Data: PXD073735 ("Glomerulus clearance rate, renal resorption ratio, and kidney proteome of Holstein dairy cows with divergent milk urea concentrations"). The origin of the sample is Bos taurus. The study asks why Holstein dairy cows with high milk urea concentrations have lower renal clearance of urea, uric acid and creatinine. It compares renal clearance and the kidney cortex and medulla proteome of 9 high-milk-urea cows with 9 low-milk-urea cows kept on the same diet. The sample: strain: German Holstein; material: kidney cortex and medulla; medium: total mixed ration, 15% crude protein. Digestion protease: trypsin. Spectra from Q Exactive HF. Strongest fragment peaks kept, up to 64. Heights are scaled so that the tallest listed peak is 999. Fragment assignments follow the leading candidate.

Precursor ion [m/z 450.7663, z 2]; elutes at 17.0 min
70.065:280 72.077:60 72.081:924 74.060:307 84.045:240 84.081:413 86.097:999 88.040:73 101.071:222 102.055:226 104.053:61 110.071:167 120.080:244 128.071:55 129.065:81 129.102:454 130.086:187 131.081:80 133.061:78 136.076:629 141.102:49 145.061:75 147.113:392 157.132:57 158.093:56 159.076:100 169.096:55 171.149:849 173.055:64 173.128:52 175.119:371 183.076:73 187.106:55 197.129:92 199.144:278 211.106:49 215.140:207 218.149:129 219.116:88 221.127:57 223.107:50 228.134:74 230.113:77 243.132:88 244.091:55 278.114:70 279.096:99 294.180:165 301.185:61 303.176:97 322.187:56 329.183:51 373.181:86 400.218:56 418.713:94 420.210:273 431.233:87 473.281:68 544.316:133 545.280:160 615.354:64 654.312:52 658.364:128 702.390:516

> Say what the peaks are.
175.119 -> y1, 473.281 -> y4, 544.316 -> y5, 615.354 -> y6, 702.390 -> y7, 199.144 -> b2, 158.093 -> y1-17, 171.149 -> a2, 230.113 -> int SAA, 329.183 -> int VSAA, 72.081 -> imm V, 84.045 -> imm Q-17, 101.071 -> imm Q

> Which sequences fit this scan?
VVSAAVQAR
Assignment confidence: 0.99

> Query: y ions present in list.
y1, y4, y5, y6 and y7.